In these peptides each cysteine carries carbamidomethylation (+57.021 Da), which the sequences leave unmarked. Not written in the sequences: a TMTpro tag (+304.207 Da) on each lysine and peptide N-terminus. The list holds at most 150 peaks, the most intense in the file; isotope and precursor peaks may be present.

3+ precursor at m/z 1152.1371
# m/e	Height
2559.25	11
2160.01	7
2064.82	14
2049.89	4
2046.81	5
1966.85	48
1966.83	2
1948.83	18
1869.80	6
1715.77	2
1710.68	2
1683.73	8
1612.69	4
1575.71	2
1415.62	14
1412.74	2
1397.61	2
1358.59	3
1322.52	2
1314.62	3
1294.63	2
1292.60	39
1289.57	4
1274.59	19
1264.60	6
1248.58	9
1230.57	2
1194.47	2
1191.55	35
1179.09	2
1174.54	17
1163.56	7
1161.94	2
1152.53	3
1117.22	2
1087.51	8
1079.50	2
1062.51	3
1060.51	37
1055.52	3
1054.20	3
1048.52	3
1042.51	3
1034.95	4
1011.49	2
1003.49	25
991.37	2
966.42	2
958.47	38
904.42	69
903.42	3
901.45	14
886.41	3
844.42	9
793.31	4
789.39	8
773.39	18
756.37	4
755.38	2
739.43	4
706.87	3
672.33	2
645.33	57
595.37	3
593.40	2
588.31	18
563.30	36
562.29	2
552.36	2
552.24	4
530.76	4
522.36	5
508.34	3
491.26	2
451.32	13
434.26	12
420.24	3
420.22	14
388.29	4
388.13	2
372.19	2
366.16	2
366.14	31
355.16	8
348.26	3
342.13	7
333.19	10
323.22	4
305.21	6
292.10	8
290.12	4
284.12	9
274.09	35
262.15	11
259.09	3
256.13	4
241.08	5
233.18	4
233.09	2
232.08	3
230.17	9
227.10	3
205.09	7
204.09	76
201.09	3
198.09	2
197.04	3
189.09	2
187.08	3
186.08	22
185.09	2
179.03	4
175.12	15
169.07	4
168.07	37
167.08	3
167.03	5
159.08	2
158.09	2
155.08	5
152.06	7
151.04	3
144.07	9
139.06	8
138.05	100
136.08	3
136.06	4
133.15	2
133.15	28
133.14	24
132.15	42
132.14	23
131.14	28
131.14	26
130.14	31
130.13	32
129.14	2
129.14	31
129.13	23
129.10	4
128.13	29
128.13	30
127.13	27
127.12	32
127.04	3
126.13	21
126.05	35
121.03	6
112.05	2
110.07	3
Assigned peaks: 175.12 -> y1 +R, 262.15 -> y2 +S, 333.19 -> y3 +A, 420.22 -> y4 +S, 491.26 -> y5 +A, 588.31 -> y6 +P, 645.33 -> y7 +G, 773.39 -> y8 +Q, 844.42 -> y9 +A, 901.45 -> y10 +G, 958.47 -> y11 +G, 1087.51 -> y12 +E, 1174.54 -> y13 +S, 1289.57 -> y14 +D, 434.26 -> b1 +E, 563.30 -> b2 +E, 789.39 -> b4 +PE, 904.42 -> b5 +D, 1003.49 -> b6 +V, 1060.51 -> b7 +G, 1191.55 -> b8 +M, 1292.60 -> b9 +T, 1575.71 -> b12 +PGE, 158.09 -> y1-NH3, 755.38 -> y8-H2O, 756.37 -> y8-NH3, 1358.59 -> y15-H3PO4, 1415.62 -> y16-H3PO4, 1710.68 -> y18-H3PO4, 2064.82 -> y22-H3PO4, 886.41 -> b5-H2O, 1274.59 -> b9-H2O, 1715.77 -> b14-H3PO4, 1163.56 -> a8, 1264.60 -> a9, 155.08 -> PG internal, 159.08 -> AS internal, 201.09 -> EA internal, 227.10 -> EP internal, 233.09 -> MT internal, 256.13 -> TPG internal, 284.12 -> PGE internal, 290.12 -> GMT internal, 342.13 -> PED internal, 355.16 -> PGEA internal, 305.21 -> intact tag, 126.13 -> tag reporter, 127.12 -> tag reporter, 127.13 -> tag reporter, 128.13 -> tag reporter, 128.13 -> tag reporter, 129.13 -> tag reporter, 129.14 -> tag reporter, 129.14 -> tag reporter, 130.13 -> tag reporter, 130.14 -> tag reporter, 131.14 -> tag reporter, 131.14 -> tag reporter, 132.14 -> tag reporter, 132.15 -> tag reporter, 133.14 -> tag reporter, 133.15 -> tag reporter, 133.15 -> tag reporter
Putative peptide: EEPEDVGMTPGEAS[Phospho]QGS[Phospho]DSEGGAQGPASASR (0.98)
Mods: phosphorylation on S14 and phosphorylation on S17
Chemical formula: C125[13C]7H211N37[15N]2O63P2S
Precursor error: +0.5 ppm
Matched intensity: 60%
Backbone bonds with an ion: 23 of 30
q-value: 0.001
From protein: (E3-independent) E2 ubiquitin-conjugating enzyme (Ube2o, A0A8I6A0W6)
Location: 1183-1213
Precursor neutral mass: 3453.389 Da
Residues whose order the peaks leave open: P3-E4, P10-E12, A13-S17

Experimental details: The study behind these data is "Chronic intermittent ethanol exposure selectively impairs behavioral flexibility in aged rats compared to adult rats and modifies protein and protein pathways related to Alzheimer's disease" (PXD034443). Species: Rattus norvegicus. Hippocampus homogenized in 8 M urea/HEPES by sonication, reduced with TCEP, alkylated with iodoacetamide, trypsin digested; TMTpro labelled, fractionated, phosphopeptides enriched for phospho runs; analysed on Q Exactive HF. Experimental condition: material: hippocampus; time: aged (70 weeks old at start); extract: phosphopeptide enrichment; tmt mix: ethanol gavage and water gavage rats; fraction: 11. Proteolysis: trypsin. MS instrument: Q Exactive HF.